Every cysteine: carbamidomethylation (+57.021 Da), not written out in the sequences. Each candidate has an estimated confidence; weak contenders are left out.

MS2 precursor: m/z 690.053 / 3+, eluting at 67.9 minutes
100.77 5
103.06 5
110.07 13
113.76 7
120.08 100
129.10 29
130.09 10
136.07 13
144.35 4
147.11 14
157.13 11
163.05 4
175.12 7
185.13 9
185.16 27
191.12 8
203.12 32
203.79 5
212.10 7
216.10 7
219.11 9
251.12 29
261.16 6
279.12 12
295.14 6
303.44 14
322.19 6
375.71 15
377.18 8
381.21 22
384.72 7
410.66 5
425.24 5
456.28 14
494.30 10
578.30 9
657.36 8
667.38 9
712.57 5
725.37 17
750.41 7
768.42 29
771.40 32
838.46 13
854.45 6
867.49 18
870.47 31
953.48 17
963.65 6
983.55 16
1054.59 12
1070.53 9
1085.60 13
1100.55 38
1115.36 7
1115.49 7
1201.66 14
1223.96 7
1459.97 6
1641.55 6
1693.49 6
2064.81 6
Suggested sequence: KVLDPNTVFALVNYISFK (near certain, 99%)
Mods: none; Molecular formula: C99H154N22O26; Cleavages seen: 12 of 17; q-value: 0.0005; Taxon: Bos taurus; Residues the ladder does not order: K1-D4, P5-N6, S16-F17
Marked peaks: 120.08 Imm-F, 129.10 y1-H2O, 130.09 y1-NH3, 136.07 Imm-Y, 147.11 y1, 157.13 int AL-CO, 185.13 int AL, 191.12 int FA-CO, 212.10 int PN, 216.10 int NT, 219.11 int FA, 375.71 b7-H2O^2, 377.18 int VNY, 381.21 y3, 384.72 b7^2, 425.24 b8-H2O^2, 456.28 b4, 494.30 y4, 657.36 y5, 667.38 b6, 750.41 b7-H2O, 768.42 b7, 771.40 y6, 867.49 b8, 870.47 y7, 983.55 y8, 1054.59 y9, 1085.60 b10, 1201.66 y10

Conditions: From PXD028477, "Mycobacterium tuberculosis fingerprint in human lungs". Species in the dataset: Homo sapiens and Mycobacterium tuberculosis H37Rv. Proof-of-concept study testing whether pulmonary tuberculosis can be diagnosed from exhaled breath condensate (EBC) by detecting Mycobacterium tuberculosis lipids, lipoarabinomannan and proteins. Label-free proteomics compared individual EBCs from smear-positive adult TB patients and culture- or smear-positive children with healthy adults, healthy children and adults with bacterial pneumonia, and followed some children during anti-TB treatment. Sample details: material: exhaled breath condensate; extract: total protein, trypsin digest. Cleaved with trypsin. Tandem mass spectra were obtained on Q Exactive HF-X.